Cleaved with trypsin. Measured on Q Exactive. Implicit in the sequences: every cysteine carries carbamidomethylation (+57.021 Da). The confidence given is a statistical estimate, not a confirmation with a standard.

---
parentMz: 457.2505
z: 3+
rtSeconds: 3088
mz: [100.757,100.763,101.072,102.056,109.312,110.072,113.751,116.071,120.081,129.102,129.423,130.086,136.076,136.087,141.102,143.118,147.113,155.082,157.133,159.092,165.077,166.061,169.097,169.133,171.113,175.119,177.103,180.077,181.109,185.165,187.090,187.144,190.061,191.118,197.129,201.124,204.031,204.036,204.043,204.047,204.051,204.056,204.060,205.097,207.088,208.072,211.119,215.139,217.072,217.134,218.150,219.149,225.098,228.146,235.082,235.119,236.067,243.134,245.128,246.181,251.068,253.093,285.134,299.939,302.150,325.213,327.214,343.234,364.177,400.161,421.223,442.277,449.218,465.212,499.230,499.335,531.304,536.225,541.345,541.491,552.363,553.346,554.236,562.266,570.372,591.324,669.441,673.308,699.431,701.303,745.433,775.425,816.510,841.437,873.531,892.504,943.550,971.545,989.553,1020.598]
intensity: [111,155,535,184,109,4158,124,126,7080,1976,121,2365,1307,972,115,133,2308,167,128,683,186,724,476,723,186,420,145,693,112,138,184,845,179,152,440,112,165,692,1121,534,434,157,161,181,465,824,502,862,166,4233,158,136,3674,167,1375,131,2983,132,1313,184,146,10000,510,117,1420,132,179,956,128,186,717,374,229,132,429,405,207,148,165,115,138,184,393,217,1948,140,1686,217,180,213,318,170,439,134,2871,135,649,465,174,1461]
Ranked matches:
  DHPFGFVARPVK [0.99]
Mods: none
Elemental formula: C65H96N18O15
Share of listed intensity explained: 68%
Backbone bonds with an ion: 10 of 11
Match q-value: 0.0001
Measured neutral mass: 1368.730 Da
Residues the ladder does not order: D1-H2
Interpreted peaks: y(1) (147.113), y(2) (246.181), y(3) (343.234), y(4) (499.335), y(5) (570.372), y(6) (669.441), y(7) (816.510), y(8) (873.531), y(9) (1020.598), b(2) (253.093), b(5) (554.236), b(6) (701.303), y(1)-18 (129.102), y(1)-17 (130.086), y(5)-17 (553.346), b(2)-18 (235.082), b(5)-18 (536.225), a(2) (225.098), a(6) (673.308), int VA-28 (143.118), int PV-28 (169.133), int VA (171.113), int FG-28 (177.103), int PV (197.129), int FG (205.097), int PF-28 (217.134), int AR (228.146), int HP (235.119), int PF (245.128), int PFG (302.150), int VAR (327.214), int PFGF (449.218), imm. H (110.072), imm. F (120.081)